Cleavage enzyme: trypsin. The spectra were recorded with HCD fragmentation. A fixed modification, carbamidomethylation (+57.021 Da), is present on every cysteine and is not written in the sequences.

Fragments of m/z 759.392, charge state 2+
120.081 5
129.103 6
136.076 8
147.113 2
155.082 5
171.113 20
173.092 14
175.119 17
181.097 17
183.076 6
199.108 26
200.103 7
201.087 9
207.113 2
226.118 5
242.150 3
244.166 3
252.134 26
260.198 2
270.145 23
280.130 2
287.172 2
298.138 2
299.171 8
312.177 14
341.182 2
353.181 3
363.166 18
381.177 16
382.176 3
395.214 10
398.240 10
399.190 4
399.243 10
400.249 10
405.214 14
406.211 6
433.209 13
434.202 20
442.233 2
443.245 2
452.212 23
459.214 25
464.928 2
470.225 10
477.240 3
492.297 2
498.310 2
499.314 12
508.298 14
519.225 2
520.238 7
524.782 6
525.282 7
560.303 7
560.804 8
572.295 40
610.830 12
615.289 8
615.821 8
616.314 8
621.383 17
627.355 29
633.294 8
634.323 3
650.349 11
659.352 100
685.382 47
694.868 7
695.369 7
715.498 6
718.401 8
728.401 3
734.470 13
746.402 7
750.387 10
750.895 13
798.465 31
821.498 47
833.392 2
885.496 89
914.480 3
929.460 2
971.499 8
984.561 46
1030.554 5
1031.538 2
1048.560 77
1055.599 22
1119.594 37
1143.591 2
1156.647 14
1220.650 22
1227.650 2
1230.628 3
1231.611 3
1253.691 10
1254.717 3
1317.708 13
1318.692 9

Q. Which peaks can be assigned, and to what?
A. imm Y (136.076) | int. PT-CO (171.113) | a2 (173.092) | y1 (175.119) | int. PT-H2O (181.097) | b2-H2O (183.076) | int. PT (199.108) | b2 (201.087) | a3 (270.145) | b3-H2O (280.130) | b3 (298.138) | y2 (312.177) | int. APTA (341.182) | b4-H2O (381.177) | y3-CH4SO (395.214) | b4 (399.190) | int. PTAY (433.209) | y7 2+ (443.245) | b5-H2O (452.212) | y3 (459.214) | b5 (470.225) | y4-CH4SO (508.298) | int. PTAYS (520.238) | y8 2+ (524.782) | y8 2+ iso1 (525.282) | y9 2+ (560.303) | y9 2+ iso1 (560.804) | y4 (572.295) | y10 2+ (610.830) | y5-CH4SO (621.383) | y11-CH4SO 2+ (627.355) | b6 (633.294) | y11-H2O 2+ (650.349) | y11 2+ (659.352) | y5 (685.382) | y12 2+ (694.868) | y12 2+ iso1 (695.369) | y6-CH4SO (734.470) | precursor-H2O 2+ (750.387) | precursor-H2O 2+ iso1 (750.895) | y6 (798.465) | y7-CH4SO (821.498) | b8 (833.392) | y7 (885.496) | y8-CH4SO (984.561) | y8-H2O (1030.554) | y8-NH3 (1031.538) | y8 (1048.560) | y9-CH4SO (1055.599) | y9 (1119.594) | y10-CH4SO (1156.647) | y10 (1220.650) | y11-CH4SO (1253.691) | y11 (1317.708)

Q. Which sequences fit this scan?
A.
* EAPTAYSLLIM[Oxidation]HR: 0.99

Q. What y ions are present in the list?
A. y1, y2, y3, y4, y5, y6, y7, y8, y9, y10, y11 and y12.

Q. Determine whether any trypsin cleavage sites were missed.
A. Zero.